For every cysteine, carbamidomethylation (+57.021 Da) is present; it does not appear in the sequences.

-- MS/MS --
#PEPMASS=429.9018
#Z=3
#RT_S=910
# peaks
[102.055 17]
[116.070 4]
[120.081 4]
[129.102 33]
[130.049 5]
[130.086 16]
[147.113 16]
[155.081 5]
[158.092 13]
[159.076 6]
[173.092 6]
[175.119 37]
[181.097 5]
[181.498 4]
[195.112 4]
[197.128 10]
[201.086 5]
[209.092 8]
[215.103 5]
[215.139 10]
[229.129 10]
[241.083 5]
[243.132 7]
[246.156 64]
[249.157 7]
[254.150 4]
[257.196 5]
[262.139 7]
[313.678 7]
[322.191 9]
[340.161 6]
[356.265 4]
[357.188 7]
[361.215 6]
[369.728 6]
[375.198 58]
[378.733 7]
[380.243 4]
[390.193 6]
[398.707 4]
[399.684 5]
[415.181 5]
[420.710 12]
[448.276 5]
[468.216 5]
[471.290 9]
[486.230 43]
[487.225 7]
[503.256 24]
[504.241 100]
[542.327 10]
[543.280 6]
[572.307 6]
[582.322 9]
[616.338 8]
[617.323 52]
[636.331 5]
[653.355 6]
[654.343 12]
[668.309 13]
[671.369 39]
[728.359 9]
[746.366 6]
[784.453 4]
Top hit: KKVDAELQ(deam)EAR
Confidence: 99%
Modifications: deamidation on Q8 | Formula: C54H94N16O20 | Cleavages seen: 9 of 10 | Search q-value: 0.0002
Assignments: y1 = 175.119, y2 = 246.156, y3 = 375.198, y4 = 504.241, y5 = 617.323, y6 = 746.366, b2 = 257.196, b2²⁺ = 129.102, b3 = 356.265, b4 = 471.290, b5 = 542.327, b6 = 671.369, b7 = 784.453, y1-NH3 = 158.092, y2-NH3 = 229.129, y3-H2O = 357.188, y4-H2O = 486.230, y6-H2O = 728.359, b6-H2O = 653.355, b6-NH3 = 654.343, int(AE-CO) = 173.092, int(AE) = 201.086, int(VD) = 215.103, int(EL-CO) = 215.139, int(EL) = 243.132, int(VDAE) = 415.181, imm. E = 102.055

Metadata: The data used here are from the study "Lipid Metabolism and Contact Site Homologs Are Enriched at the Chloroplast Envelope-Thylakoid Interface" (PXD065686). Sample: Lathyrus oleraceus. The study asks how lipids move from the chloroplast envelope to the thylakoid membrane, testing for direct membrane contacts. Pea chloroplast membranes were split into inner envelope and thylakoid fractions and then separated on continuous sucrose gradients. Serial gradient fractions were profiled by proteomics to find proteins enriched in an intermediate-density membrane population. Conditions of this sample: material: chloroplast membrane fraction; extract: sucrose gradient membrane fraction, in-gel tryptic digest. The proteins had been digested by trypsin. Instrument = Orbitrap Eclipse.